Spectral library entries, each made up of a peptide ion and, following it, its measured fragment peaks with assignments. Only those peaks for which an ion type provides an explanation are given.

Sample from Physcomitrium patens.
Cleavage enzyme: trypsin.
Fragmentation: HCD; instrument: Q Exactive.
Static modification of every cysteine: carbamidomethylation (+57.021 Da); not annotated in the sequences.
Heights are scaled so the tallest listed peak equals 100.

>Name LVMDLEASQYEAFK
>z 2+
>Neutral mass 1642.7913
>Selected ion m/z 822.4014
m/z (Th), rel. int., Ion
104.053, 14, Imm-M
120.081, 9, Imm-F
136.075, 11, Imm-Y
147.112, 13, y1
185.165, 100, a2
201.123, 15, DL-CO internal
213.160, 71, b2
216.098, 7, SQ internal
229.119, 7, DL internal
243.134, 12, LE internal
247.074, 22, MD internal
294.180, 15, y2
346.142, 12, VMD internal
358.159, 9, DLE internal
360.157, 14, MDL internal
365.218, 17, y3
459.227, 14, b4
494.261, 14, y4
657.322, 12, y5
785.382, 8, y6
841.413, 12, b8-H2O
872.417, 35, y7
943.453, 50, y8
1054.471, 9, y9-H2O
1072.493, 48, y9
1185.571, 19, y10
1300.608, 23, y11
1431.649, 28, y12
Confidence: 95%
Close rivals: LVMDLESAQYEAFK, 5%